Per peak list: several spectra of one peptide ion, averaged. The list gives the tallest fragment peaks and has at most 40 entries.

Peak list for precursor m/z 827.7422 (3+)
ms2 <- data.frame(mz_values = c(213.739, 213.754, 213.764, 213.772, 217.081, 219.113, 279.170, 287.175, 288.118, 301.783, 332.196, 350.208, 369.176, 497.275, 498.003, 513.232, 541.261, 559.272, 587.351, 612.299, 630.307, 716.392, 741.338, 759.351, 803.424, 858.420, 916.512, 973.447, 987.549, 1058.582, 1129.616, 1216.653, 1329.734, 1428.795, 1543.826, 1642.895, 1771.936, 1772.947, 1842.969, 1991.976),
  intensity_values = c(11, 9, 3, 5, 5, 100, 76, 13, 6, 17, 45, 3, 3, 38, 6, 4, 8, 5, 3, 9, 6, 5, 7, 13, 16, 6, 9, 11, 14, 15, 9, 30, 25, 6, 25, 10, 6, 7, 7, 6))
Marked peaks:
ion	m/z
y5	587.351
y6 +E	716.392
y7 +S	803.424
y8 +L	916.512
y9 +A	987.549
y10 +A	1058.582
y11 +A	1129.616
b6	559.272
b7 +A	630.307
b8 +E	759.351
b9 +V	858.420
b10 +D	973.447
b4-H2O	369.176
b6-H2O	541.261
b7-H2O	612.299
b8-H2O	741.338
internal SEA	288.118
Leading candidate: AVSEATAEVDVIS[+79.9663]AAALSEQQLAK
ID confidence: tentative, 55%
Other contenders: AVS[+79.9663]EATAEVDVISAAALSEQQLAK [speculative, 25%]; AVSEAT[+79.9663]AEVDVISAAALSEQQLAK [speculative, 20%]
Protein: ATP synthase subunit delta (atpH, P0ABA4); Organism: Escherichia coli

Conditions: The biological material was derived from Escherichia coli. Dissociation method: HCD.